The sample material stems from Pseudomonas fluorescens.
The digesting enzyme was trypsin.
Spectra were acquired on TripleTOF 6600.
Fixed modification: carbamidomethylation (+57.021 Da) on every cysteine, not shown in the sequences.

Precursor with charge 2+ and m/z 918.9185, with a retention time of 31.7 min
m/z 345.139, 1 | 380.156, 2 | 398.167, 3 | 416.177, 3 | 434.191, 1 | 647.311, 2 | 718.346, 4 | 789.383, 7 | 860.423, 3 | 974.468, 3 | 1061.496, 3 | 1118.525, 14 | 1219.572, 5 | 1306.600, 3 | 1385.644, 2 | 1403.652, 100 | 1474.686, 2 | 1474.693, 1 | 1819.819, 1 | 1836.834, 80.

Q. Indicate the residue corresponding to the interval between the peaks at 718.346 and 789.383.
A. It works out to 71.037, which fits alanine (A) (residue mass 71.037).

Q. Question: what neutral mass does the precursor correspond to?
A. 1835.822 Da, i.e. (m/z − 1.00728) × 2.

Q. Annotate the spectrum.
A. y6 (647.311) | y7 +A (718.346) | y8 +A (789.383) | y9 +A (860.423) | y10 +N (974.468) | y11 +S (1061.496) | y12 +G (1118.525) | y13 +T (1219.572) | y14 +S (1306.600) | y15 +P (1403.652) | y16 +A (1474.686) | b5 (434.191) | y15-H2O (1385.644) | b4-H2O (345.139) | b5-H2O (416.177) | precursor (1836.834)

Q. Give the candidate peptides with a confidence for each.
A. SSTSAPSTGSNAAANEASAR, probability 0.99